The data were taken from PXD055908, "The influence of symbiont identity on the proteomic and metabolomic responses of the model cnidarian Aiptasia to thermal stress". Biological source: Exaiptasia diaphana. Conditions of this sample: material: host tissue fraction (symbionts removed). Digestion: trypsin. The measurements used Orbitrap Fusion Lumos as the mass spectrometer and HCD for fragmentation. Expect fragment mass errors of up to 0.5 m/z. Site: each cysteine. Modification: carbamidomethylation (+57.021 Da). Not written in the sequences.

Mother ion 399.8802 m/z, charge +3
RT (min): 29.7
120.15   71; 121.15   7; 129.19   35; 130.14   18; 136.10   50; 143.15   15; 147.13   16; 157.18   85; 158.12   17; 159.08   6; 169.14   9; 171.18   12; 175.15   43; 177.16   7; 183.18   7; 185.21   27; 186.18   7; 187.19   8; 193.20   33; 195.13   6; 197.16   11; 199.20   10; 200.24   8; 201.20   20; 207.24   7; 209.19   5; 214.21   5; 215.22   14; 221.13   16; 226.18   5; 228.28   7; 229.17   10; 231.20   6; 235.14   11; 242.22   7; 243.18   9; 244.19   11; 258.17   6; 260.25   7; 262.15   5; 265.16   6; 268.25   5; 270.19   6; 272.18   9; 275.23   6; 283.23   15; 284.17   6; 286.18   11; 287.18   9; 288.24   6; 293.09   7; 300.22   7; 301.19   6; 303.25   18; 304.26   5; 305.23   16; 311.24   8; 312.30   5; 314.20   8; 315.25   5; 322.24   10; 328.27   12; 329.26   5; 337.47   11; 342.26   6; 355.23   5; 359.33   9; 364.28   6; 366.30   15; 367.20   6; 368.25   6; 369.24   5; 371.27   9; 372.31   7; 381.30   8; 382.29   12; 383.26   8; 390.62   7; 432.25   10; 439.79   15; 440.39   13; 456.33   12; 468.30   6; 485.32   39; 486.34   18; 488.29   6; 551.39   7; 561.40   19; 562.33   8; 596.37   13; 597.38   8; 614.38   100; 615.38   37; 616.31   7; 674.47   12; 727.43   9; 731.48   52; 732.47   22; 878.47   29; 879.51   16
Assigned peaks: 157.18 -> b2+; 120.15 -> F immonium; 731.48 -> y6+; 136.10 -> Y immonium; 175.15 -> y1+; 129.19 -> a2+; 878.47 -> y7+; 732.47 -> y6+ isotope; 561.40 -> y4+; 303.25 -> y2+; 879.51 -> y7+ isotope; 366.30 -> y6++; 674.47 -> y5+; 432.25 -> y3+; 562.33 -> y4+ isotope
First choice: VGYFGLEEKR - confident
Mods: none; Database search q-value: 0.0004; Species: Exaiptasia diaphana; Residues whose order the peaks leave open: V1-G2